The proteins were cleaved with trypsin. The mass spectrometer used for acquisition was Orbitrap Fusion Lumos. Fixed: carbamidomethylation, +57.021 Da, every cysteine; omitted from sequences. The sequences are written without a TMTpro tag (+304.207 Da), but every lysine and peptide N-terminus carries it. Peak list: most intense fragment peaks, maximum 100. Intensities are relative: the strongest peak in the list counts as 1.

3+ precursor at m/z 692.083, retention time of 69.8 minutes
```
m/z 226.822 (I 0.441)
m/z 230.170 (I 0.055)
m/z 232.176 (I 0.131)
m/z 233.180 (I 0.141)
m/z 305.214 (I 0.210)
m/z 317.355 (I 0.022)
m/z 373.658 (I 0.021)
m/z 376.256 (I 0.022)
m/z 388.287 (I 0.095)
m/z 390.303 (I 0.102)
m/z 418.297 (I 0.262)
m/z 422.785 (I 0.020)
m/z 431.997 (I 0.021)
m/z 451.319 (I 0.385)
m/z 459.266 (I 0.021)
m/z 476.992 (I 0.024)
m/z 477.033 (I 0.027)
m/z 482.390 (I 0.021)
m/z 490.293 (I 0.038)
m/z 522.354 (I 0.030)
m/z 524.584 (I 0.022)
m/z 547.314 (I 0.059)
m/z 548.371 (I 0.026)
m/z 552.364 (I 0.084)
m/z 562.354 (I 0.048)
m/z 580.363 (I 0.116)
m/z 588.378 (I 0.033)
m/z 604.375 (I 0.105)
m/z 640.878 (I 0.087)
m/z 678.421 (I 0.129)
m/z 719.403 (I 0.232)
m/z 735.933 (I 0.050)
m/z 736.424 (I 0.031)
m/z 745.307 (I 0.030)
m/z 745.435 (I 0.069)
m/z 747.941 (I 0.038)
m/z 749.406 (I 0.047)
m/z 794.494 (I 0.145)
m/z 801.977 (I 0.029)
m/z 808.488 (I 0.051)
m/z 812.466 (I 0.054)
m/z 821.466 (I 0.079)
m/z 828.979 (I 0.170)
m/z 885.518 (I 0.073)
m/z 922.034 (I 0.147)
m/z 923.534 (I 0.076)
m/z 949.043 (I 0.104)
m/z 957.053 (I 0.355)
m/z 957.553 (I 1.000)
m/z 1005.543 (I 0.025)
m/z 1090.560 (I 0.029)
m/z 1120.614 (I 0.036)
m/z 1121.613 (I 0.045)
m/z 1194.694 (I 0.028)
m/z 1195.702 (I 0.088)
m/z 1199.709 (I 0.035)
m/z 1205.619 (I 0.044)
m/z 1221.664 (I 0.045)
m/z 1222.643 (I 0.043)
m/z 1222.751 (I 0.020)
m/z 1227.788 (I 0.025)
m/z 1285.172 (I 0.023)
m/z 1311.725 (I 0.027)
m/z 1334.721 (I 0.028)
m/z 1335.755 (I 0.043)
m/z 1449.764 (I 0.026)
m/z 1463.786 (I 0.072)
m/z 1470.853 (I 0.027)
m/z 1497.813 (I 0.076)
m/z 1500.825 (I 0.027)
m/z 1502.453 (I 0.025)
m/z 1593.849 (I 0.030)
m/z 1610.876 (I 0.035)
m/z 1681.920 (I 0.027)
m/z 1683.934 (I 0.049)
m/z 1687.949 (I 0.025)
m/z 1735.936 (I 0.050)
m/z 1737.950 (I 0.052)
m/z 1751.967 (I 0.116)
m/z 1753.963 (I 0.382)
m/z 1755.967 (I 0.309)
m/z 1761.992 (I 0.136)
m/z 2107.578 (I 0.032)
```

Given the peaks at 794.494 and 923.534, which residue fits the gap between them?
Observed 129.040, residue mass 129.043, matched to glutamate (E).

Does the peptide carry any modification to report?
Nope.

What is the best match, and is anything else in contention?
1) LWDKETLEK (high)

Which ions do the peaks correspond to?
451.319 (y1), 580.363 (y2), 794.494 (y4), 923.534 (y5), 678.421 (y6^2), 1470.853 (y7), 735.933 (y7^2), 828.979 (y8^2), 418.297 (b1), 604.375 (b2), 719.403 (b3), 640.878 (b5^2), 747.941 (b7^2), 812.466 (b8^2), 562.354 (y2-H2O), 390.303 (a1), 305.214 (tag ion)

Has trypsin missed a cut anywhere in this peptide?
Yes; the enzyme missed 1, after K4.

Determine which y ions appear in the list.
y1, y2, y4, y5, y6, y7 and y8.

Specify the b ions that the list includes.
b1, b2, b3, b5, b7 and b8.